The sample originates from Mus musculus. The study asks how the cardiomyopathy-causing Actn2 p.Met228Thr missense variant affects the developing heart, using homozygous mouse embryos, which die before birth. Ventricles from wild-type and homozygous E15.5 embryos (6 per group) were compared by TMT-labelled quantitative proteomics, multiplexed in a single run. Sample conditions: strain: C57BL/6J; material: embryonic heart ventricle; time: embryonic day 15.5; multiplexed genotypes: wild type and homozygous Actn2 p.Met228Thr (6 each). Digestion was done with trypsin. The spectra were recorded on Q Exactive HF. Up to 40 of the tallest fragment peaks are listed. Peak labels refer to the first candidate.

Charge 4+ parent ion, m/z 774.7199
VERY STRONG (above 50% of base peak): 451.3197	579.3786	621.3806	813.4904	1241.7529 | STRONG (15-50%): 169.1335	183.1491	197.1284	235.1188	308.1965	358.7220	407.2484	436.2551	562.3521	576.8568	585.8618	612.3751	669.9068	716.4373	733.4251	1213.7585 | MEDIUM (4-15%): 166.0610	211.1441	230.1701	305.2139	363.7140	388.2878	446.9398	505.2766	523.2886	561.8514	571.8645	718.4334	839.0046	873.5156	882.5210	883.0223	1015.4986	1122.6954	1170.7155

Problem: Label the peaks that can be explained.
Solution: 169.13 (int(PV-28)); 183.15 (int(PI-28)); 197.13 (int(PV)); 211.14 (int(PI)); 235.12 (int(PH)); 305.21 (cleaved tag); 308.20 (int(PIP)); 358.72 (y3^2); 407.25 (y4^2); 436.26 (int(PPIQ)); 451.32 (y1); 523.29 (int(PPIQS)); 561.85 (y7^2); 562.35 (y2-17); 576.86 (b8-18^2); 579.38 (y2); 585.86 (b8^2); 612.38 (b9-18^2); 621.38 (b9^2); 669.91 (b10^2); 716.44 (y3); 718.43 (b11^2); 813.49 (y4); 839.00 (b13^2); 873.52 (b14-18^2); 882.52 (b14^2); 883.02 (b14^2 M+1); 1122.70 (y7); 1170.72 (b8); 1213.76 (a9); 1241.75 (b9)

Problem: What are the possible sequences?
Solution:
#1 [+304.2071]-RPIPISTTAPPIQSPLPVIPHQK[+304.2071] (firm)

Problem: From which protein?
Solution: LIM domain-binding protein 3 (Ldb3, Q9JKS4), residues 85 to 107.

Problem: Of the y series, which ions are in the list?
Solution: y1, y2, y3, y4 and y7.

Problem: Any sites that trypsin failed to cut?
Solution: Missed sites: 0.

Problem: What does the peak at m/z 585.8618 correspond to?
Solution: m/z 585.8618 is due to b8^2, that is, the first 8 residues (RPIPISTT), charge 2+.